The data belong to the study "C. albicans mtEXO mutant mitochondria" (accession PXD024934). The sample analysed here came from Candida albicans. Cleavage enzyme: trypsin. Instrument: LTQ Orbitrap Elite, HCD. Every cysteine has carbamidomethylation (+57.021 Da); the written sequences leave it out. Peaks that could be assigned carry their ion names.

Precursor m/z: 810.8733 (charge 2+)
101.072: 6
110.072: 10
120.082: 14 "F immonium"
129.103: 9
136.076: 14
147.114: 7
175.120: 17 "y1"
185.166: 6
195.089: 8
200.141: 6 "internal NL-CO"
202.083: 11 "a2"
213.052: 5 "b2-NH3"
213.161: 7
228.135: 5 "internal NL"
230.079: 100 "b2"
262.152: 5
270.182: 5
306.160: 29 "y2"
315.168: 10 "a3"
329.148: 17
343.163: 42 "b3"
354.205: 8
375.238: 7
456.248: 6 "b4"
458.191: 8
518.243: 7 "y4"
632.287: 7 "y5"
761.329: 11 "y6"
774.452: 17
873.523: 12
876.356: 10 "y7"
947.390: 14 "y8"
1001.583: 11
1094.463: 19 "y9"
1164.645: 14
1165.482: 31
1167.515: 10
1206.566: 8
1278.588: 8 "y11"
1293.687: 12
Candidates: {"DNLIAFADENPDMR": "confident, 99%"}
Mods: none; Formula: C68H105N19O25S; Precursor mass error: +4.4 ppm; Intensity explained: 58%; Backbone bonds with an ion: 11 of 13; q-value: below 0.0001; From protein: Large ribosomal subunit protein uL13m (CAALFM_C101580WA, Q5A8Y6); Residues: 138-151; Protein's organism: Candida albicans; Precursor neutral mass: 1619.732 Da
Probable co-eluting peptide: NDVEYQVSQAILSR (2+, m/z 811.42): 262.152 y2 | 329.148 b3 | 375.238 y3 | 458.191 b4 | 774.452 y7 | 873.523 y8 | 1001.583 y9 | 1164.645 y10 | 1293.687 y11